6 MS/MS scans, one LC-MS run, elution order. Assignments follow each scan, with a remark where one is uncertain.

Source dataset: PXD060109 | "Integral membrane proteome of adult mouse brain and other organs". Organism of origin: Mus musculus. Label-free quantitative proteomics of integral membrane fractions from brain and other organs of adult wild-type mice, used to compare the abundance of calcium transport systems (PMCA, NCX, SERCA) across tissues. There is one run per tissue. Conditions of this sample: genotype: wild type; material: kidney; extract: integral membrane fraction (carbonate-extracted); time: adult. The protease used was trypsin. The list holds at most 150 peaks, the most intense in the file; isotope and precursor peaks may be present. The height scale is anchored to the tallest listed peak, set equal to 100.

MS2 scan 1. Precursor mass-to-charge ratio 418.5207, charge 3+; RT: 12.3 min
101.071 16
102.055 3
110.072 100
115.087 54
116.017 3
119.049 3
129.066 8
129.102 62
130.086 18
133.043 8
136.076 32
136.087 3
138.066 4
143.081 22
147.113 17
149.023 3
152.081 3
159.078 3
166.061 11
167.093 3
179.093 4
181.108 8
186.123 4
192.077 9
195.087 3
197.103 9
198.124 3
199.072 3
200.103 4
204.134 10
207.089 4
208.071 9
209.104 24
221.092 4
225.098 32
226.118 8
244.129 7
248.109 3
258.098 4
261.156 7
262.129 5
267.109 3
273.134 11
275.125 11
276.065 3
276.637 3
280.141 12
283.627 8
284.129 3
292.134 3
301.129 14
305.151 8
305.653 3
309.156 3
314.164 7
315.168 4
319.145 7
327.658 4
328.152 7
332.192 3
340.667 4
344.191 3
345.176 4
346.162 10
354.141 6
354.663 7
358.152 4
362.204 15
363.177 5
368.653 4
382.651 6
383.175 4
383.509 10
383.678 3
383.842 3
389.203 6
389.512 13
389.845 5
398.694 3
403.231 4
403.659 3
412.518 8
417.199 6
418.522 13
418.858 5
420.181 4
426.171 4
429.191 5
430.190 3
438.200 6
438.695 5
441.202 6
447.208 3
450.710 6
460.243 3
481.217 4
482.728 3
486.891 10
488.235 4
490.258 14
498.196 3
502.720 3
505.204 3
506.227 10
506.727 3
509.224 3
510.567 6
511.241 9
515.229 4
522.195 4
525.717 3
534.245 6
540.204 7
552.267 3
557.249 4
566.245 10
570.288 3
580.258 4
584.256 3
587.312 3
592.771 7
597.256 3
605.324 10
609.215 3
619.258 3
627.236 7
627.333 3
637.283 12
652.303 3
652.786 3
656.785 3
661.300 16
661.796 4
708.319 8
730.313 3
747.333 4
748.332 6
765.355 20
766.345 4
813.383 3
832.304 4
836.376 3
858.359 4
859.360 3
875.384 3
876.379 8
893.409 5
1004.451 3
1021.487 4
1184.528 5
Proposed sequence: SHESGEHSAQGK
Confidence: 99%
Molecular formula: C49H76N18O21; Species: Mus musculus; Residues whose order the peaks leave open: none
Labelled peaks: 147.113: y1 | 204.134: y2 | 332.192: y3 | 403.231: y4 | 490.258: y5 | 314.164: y6(2+) | 813.383: y8 | 450.710: y9(2+) | 515.229: y10(2+) | 389.512: y11(3+) | 225.098: b2 | 354.141: b3 | 221.092: b4(2+) | 498.196: b5 | 627.236: b6 | 382.651: b7(2+) | 426.171: b8(2+) | 525.717: b10(2+) | 129.102: y1-H2O | 130.086: y1-NH3 | 186.123: y2-H2O | 506.227: y10-H2O(2+) | 207.089: b2-H2O | 197.103: a2 | 412.518: prec-H2O(3+) | 418.522: prec(3+) | 101.071: imm(Q) | 102.055: imm(E) | 110.072: imm(H) | 389.845: y11(3+) M+1 | 418.858: prec(3+) M+1 | 506.727: y10-H2O(2+) M+1

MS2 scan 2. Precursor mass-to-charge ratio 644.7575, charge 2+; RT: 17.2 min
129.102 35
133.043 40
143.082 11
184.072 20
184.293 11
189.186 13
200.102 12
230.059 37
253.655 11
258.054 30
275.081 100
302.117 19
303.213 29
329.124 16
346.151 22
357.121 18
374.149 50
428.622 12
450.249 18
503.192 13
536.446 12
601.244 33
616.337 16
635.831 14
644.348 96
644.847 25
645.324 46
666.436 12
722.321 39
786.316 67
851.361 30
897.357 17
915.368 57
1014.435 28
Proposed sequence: C[Carbamidomethyl]NVEGQC[Trioxidation]M[Oxidation]RK
Confidence: 90%
Molecular formula: C46H81N17O20S3; Species: Mus musculus; Residues whose order the peaks leave open: C1-N2, G5-Q6, R9-K10
Labelled peaks: 303.213: y2 | 450.249: y3 | 601.244: y4 | 786.316: y6 | 915.368: y7 | 1014.435: y8 | 275.081: b2 | 374.149: b3 | 503.192: b4 | 129.102: y1-H2O | 722.321: y6-CH4SO | 897.357: y7-H2O | 258.054: b2-NH3 | 357.121: b3-NH3 | 133.043: a1 | 346.151: a3

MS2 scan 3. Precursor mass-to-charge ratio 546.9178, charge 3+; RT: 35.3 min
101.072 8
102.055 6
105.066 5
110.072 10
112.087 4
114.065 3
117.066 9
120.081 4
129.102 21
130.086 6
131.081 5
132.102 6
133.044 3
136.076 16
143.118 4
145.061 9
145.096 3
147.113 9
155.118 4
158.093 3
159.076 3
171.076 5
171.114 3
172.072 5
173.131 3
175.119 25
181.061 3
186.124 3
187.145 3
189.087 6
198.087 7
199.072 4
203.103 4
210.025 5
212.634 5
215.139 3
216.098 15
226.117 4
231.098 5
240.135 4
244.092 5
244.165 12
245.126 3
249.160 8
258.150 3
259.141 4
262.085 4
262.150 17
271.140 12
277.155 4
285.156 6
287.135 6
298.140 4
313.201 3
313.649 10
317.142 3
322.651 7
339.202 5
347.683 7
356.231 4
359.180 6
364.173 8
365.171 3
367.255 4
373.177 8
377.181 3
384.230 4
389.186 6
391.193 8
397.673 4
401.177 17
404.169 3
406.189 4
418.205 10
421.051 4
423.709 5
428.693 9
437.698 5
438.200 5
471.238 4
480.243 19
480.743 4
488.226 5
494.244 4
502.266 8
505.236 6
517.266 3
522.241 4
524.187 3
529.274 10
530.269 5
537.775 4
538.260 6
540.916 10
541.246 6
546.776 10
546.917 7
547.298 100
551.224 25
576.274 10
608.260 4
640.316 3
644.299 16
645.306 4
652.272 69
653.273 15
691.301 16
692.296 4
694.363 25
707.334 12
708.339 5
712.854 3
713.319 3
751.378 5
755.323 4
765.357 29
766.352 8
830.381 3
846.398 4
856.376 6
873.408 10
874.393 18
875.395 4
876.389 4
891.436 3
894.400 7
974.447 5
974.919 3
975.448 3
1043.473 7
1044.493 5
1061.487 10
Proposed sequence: [Formyl]-RTDKDTEITC[Carbamidomethyl]SER
Confidence: 85%
Molecular formula: C63H107N21O28S; Species: Mus musculus; Residues whose order the peaks leave open: R1-D3, S11-E12
Labelled peaks: 175.119: y1 | 391.193: y3 | 551.224: y4 | 652.272: y5 | 765.357: y6 | 894.400: y7 | 401.177: b3 | 529.274: b4 | 644.299: b5 | 322.651: b5(2+) | 373.177: b6(2+) | 874.393: b7 | 437.698: b7(2+) | 494.244: b8(2+) | 158.093: y1-NH3 | 287.135: y2-NH3 | 313.649: b5-H2O(2+) | 364.173: b6-H2O(2+) | 856.376: b7-H2O | 428.693: b7-H2O(2+) | 846.398: a7 | 540.916: prec-H2O(3+) | 546.917: prec(3+) | 102.055: imm(E) | 112.087: imm(R-NH3) | 133.044: imm(C(cam)) | 438.200: b7(2+) M+1 | 541.246: prec-H2O(3+) M+1 | 645.306: b5 M+1 | 653.273: y5 M+1 | 875.395: b7 M+1

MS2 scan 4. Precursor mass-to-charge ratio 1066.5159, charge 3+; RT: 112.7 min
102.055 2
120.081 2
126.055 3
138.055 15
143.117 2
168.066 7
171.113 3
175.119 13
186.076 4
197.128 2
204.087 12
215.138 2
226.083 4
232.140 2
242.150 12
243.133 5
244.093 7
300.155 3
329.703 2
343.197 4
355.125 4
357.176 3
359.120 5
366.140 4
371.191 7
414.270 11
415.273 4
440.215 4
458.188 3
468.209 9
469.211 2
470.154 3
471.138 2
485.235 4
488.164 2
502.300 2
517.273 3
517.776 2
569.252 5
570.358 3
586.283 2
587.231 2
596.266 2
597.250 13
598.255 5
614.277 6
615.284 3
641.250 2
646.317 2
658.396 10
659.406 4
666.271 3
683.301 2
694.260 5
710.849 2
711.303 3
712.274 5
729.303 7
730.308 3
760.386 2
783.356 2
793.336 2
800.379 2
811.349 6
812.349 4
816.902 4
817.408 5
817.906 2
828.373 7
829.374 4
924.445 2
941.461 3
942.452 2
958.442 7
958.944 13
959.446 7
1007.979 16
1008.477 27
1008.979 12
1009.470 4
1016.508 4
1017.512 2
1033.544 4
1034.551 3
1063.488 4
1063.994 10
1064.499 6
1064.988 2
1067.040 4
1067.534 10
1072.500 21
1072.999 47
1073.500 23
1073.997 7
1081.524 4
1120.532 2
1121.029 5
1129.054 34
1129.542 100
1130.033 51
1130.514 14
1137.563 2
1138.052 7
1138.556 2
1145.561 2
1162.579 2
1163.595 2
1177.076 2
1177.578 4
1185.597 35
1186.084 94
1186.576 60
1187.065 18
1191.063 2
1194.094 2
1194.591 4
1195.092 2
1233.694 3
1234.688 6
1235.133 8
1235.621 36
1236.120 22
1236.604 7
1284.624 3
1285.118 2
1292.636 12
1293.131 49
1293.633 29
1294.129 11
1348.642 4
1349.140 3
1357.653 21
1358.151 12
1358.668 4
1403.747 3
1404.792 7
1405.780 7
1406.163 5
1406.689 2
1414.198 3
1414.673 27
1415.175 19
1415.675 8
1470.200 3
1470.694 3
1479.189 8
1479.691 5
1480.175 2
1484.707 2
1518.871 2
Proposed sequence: AGLENEDVIIEVN[Ammonia-loss]GENVQEEPYDRVVER
Confidence: 60%
Alternatives: AGLENEDVIIEVNGENVQ[Ammonia-loss]EEPYDRVVER - 5%
Labelled peaks for the first candidate: 175.119: y1 | 502.300: y4 | 658.396: y5 | 329.703: y5(2+) | 1033.544: y8 | 517.273: y8(2+) | 1162.579: y9 | 646.317: y10(2+) | 816.902: y13(2+) | 958.442: y16(2+) | 1007.979: y17(2+) | 1072.500: y18(2+) | 1129.054: y19(2+) | 1185.597: y20(2+) | 1235.133: y21(2+) | 1292.636: y22(2+) | 242.150: b3 | 371.191: b4 | 485.235: b5 | 614.277: b6 | 729.303: b7 | 828.373: b8 | 941.461: b9 | 1016.508: y8-NH3 | 1145.561: y9-NH3 | 1063.488: y18-H2O(2+) | 1063.994: y18-NH3(2+) | 1120.532: y19-NH3(2+) | 1177.076: y20-NH3(2+) | 1470.200: y25-NH3(2+) | 468.209: b5-NH3 | 596.266: b6-H2O | 597.250: b6-NH3 | 711.303: b7-H2O | 712.274: b7-NH3 | 811.349: b8-NH3 | 924.445: b9-NH3 | 343.197: a4 | 586.283: a6 | 800.379: a8 | 300.155: int(GLE) | 357.176: int(LEN) | 359.120: int(NED) | 458.188: int(NEDV) | 488.164: int(ENED) | 102.055: imm(E) | 469.211: b5-NH3 M+1 | 517.776: y8(2+) M+1 | 598.255: b6-NH3 M+1 | 615.284: b6 M+1 | 730.308: b7 M+1 | 812.349: b8-NH3 M+1 | 817.408: y13(2+) M+1 | 817.906: y13(2+) M+2 | 829.374: b8 M+1 | 958.944: y16(2+) M+1 | 959.446: y16(2+) M+2 | 1008.477: y17(2+) M+1 | 1008.979: y17(2+) M+2 | 1017.512: y8-NH3 M+1 | 1034.551: y8 M+1 | 1064.499: y18-NH3(2+) M+1 | 1072.999: y18(2+) M+1 | 1073.500: y18(2+) M+2 | 1073.997: y18(2+) M+3 | 1121.029: y19-NH3(2+) M+1 | 1177.578: y20-NH3(2+) M+1 | 1470.694: y25-NH3(2+) M+1

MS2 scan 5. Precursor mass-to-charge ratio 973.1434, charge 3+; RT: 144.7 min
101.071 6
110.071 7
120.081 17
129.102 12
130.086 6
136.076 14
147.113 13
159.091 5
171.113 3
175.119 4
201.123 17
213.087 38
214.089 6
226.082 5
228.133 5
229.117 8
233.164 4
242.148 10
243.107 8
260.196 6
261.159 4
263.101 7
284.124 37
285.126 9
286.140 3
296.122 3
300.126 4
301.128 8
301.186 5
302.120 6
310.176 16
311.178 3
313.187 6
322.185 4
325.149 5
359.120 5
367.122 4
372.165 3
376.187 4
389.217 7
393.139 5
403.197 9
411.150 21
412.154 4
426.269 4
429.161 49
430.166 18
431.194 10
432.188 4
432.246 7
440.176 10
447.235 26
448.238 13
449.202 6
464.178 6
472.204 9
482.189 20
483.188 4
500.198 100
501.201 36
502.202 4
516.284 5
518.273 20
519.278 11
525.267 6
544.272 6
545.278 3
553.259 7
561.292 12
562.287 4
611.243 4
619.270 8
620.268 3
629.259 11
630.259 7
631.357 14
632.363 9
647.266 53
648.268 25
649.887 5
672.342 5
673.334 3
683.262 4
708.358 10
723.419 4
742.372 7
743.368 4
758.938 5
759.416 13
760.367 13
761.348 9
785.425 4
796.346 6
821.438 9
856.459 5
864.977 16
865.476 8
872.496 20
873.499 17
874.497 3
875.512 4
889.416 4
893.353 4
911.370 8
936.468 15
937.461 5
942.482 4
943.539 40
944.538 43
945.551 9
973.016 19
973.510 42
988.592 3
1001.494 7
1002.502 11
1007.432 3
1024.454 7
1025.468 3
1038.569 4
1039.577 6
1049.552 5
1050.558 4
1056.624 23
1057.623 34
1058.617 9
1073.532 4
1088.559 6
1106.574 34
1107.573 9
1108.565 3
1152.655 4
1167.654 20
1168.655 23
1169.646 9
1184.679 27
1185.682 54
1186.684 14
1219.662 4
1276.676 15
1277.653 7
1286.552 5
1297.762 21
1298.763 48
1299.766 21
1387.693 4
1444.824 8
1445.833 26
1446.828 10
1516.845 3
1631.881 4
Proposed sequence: DID[Dehydrated]GGIDQDIFDINQGLGLDLFEGDIK
Confidence: 50%
Alternatives: DIDGGID[Dehydrated]QDIFDINQGLGLDLFEGDIK - 20%; DIDGGIDQD[Dehydrated]IFDINQGLGLDLFEGDIK - 10%; D[Dehydrated]IDGGIDQDIFDINQGLGLDLFEGDIK - 5%
Species: Mus musculus
Labelled peaks for the first candidate: 147.113: y1 | 260.196: y2 | 432.246: y4 | 561.292: y5 | 708.358: y6 | 821.438: y7 | 936.468: y8 | 1049.552: y9 | 1106.574: y10 | 1219.662: y11 | 1276.676: y12 | 1631.881: y15 | 229.117: b2 | 440.176: b5 | 553.259: b6 | 796.346: b8 | 911.370: b9 | 1024.454: b10 | 1286.552: b12 | 129.102: y1-H2O | 130.086: y1-NH3 | 1088.559: y10-H2O | 1387.693: y13-NH3 | 893.353: b9-H2O | 1007.432: b10-NH3 | 201.123: a2 | 525.267: a6 | 101.071: imm(Q) | 120.081: imm(F) | 1050.558: y9 M+1 | 1107.573: y10 M+1

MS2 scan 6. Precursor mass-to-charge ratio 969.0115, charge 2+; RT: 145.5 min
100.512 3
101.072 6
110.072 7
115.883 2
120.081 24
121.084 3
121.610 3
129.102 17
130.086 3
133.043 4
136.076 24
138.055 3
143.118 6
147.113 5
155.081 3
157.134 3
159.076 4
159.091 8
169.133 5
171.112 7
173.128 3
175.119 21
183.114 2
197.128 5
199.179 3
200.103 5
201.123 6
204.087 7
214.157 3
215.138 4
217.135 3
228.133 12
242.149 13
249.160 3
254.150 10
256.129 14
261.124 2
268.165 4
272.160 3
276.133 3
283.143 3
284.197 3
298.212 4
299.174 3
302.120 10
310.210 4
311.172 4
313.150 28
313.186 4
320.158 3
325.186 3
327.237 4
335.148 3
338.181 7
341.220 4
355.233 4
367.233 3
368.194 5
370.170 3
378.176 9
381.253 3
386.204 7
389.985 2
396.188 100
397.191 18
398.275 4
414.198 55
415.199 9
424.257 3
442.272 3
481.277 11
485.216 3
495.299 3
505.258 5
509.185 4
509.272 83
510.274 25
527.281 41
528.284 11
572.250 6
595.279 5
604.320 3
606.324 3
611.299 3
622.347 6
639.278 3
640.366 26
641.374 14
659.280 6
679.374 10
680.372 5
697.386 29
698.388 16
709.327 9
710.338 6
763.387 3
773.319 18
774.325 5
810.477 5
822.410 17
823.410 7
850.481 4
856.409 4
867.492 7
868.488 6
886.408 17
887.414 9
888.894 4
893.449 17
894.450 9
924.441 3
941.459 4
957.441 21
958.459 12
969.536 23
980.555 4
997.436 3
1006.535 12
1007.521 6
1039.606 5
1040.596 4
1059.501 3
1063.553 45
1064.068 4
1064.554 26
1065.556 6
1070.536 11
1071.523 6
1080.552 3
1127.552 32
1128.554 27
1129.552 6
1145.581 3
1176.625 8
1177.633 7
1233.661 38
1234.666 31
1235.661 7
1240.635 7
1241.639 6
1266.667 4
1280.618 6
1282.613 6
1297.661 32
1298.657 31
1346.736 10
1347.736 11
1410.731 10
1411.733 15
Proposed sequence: [Formyl]-NLGTLLGLGLALNSSM[Oxidation]YR
Confidence: 90%
Molecular formula: C84H141N23O27S; Species: Mus musculus; Residues whose order the peaks leave open: N1-L2
Labelled peaks: 175.119: y1 | 338.181: y2 | 485.216: y3 | 572.250: y4 | 659.280: y5 | 773.319: y6 | 886.408: y7 | 957.441: y8 | 1070.536: y9 | 1127.552: y10 | 1240.635: y11 | 1297.661: y12 | 1410.731: y13 | 256.129: b2 | 313.150: b3 | 414.198: b4 | 527.281: b5 | 640.366: b6 | 697.386: b7 | 810.477: b8 | 867.492: b9 | 595.279: y5-CH4SO | 709.327: y6-CH4SO | 822.410: y7-CH4SO | 893.449: y8-CH4SO | 1006.535: y9-CH4SO | 1063.553: y10-CH4SO | 1233.661: y12-CH4SO | 1280.618: y12-NH3 | 1346.736: y13-CH4SO | 396.188: b4-H2O | 509.272: b5-H2O | 679.374: b7-H2O | 228.133: a2 | 386.204: a4 | 143.118: int(LG-CO) | 159.076: int(GT) | 171.112: int(LG) | 197.128: int(TL-H2O) | 215.138: int(TL) | 242.149: int(GLA) | 254.150: int(LGT-H2O) | 272.160: int(LGT) | 284.197: int(LLG) | 298.212: int(LAL) | 341.220: int(LGLG) | 355.233: int(LGLA) | 136.076: imm(Y) | 397.191: b4-H2O M+1 | 415.199: b4 M+1 | 510.274: b5-H2O M+1 | 528.284: b5 M+1 | 641.374: b6 M+1 | 680.372: b7-H2O M+1 | 698.388: b7 M+1 | 774.325: y6 M+1 | 823.410: y7-CH4SO M+1 | 868.488: b9 M+1 | 887.414: y7 M+1 | 894.450: y8-CH4SO M+1 | 1064.554: y10-CH4SO M+1 | 1065.556: y10-CH4SO M+2 | 1128.554: y10 M+1 | 1129.552: y10 M+2 | 1234.666: y12-CH4SO M+1 | 1235.661: y12-CH4SO M+2 | 1241.639: y11 M+1 | 1298.657: y12 M+1 | 1347.736: y13-CH4SO M+1 | 1411.733: y13 M+1